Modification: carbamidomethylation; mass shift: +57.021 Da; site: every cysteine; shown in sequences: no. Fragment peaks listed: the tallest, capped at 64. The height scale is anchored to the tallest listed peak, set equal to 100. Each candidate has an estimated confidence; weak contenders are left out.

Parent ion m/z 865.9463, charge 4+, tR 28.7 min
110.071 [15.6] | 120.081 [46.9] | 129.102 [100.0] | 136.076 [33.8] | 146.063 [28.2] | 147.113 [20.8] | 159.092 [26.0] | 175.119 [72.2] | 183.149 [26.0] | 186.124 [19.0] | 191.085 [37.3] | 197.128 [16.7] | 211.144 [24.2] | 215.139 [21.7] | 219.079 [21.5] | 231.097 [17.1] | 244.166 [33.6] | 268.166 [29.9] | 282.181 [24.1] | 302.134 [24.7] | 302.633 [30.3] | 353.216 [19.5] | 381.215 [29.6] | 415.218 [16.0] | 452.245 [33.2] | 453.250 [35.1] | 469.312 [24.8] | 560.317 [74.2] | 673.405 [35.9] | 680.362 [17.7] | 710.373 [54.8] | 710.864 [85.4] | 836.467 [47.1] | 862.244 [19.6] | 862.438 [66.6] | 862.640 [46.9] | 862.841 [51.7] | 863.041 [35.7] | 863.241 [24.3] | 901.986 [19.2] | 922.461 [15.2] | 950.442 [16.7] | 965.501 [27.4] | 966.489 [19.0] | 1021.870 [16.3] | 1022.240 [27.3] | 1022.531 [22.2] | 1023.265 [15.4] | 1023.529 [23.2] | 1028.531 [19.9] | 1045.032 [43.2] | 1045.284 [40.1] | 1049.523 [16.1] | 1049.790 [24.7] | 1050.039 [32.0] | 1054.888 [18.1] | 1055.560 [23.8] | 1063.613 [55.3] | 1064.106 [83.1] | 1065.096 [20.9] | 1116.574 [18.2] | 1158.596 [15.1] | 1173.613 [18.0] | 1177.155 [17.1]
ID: GKGIVDSLFQAPMGDGTHVAVLSSQEYISQGLR
Certainty: 0.60
Observed mass: 3459.756 Da
Fragment matches: 175.119 y1, 560.317 y5, 673.405 y6, 836.467 y7, 965.501 y8, 186.124 b2, 1050.039 y20-18^2+, 1028.531 b10-17, 302.134 internal VDS, 415.218 internal IVDS, 110.071 immonium H, 120.081 immonium F, 136.076 immonium Y

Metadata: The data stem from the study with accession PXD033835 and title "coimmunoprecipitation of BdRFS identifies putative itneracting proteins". The material is from Brachypodium distachyon. Experimental condition: material: leaf; health: healthy; extract: co-immunoprecipitation eluate, in-gel trypsin digest. Digest: trypsin. Tandem mass spectra were obtained on Q Exactive HF by means of HCD fragmentation.